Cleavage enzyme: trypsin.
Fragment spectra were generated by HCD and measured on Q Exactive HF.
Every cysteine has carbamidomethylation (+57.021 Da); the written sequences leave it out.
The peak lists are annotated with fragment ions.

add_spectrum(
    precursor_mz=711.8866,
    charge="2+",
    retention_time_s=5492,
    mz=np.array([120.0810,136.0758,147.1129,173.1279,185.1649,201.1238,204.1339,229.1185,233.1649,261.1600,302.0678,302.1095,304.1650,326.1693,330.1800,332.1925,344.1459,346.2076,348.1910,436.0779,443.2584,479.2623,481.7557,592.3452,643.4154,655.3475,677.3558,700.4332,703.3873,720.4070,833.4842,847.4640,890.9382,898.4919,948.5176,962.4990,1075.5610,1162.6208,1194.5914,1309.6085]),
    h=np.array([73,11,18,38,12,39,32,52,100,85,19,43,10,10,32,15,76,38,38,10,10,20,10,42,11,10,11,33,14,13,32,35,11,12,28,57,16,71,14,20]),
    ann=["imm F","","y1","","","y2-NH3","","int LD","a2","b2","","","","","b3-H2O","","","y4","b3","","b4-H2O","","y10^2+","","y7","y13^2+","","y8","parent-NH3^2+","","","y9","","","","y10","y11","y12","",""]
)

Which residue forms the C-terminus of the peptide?
Lysine, i.e. K.

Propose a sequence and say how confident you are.
IFSLDM[+15.9949]GALIAGAK (99%)

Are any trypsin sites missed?
None present.